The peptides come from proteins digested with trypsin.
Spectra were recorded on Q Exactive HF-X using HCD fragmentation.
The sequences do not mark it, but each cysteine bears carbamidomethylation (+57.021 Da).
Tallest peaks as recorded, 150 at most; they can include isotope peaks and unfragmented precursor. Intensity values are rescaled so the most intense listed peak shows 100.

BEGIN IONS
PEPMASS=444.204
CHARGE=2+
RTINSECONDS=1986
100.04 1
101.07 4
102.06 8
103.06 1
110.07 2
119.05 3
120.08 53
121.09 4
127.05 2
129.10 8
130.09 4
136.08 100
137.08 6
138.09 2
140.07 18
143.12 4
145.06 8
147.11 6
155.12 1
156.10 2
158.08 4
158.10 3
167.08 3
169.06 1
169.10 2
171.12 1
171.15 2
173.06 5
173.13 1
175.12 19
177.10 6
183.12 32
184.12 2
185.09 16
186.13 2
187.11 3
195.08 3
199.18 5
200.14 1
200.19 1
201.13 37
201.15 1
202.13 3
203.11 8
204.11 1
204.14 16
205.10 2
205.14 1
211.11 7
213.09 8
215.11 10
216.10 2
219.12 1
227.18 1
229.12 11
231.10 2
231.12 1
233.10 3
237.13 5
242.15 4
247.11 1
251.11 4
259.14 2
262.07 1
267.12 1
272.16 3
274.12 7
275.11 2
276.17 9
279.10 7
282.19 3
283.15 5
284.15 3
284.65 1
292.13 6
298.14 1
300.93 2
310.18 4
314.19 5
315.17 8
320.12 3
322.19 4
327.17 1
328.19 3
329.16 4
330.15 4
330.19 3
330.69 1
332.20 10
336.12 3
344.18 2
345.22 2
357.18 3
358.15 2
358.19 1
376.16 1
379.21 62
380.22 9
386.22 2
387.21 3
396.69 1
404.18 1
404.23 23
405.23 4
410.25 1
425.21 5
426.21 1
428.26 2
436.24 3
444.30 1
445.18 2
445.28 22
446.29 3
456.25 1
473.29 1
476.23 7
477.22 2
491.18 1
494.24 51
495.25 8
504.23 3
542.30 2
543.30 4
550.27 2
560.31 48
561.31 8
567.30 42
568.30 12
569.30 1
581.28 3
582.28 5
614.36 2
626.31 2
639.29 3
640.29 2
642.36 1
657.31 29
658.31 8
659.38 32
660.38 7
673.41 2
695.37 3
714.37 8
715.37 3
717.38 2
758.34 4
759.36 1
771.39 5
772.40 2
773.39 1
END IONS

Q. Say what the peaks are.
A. imm. Y (136.08); y3 (379.21); imm. F (120.08); y4 (494.24); y5 (657.31); y1 (175.12); y3 M+1 (380.22); a1 (102.06); y4 M+1 (495.25); b2-H2O (213.09); a2 (203.11); y5 M+1 (658.31); y4-H2O (476.23); imm. Y M+1 (137.08); y2 (322.19); imm. F M+1 (121.09); y5 2+ (329.16); y1-NH3 (158.10); y5-H2O (639.29); internal-YDG (336.12); b2 (231.10); b3-H2O (376.16); b4-H2O (491.18)

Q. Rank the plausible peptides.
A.
1. ETYDGFR: 99%

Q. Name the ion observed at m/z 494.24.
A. The peak at m/z 494.24 belongs to y4, i.e. the last 4 residues (DGFR), charge 1+.

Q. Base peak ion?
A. The annotation at m/z 136.08 is imm. Y, which stands for the immonium ion of tyrosine.

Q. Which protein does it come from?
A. cysteine desulfurase (CKN69_11455, A0A7Z8CYH2, Carnobacterium divergens), residues 262 to 268 (not unique: other genes encoding it, 1).

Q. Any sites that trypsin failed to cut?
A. No site was missed.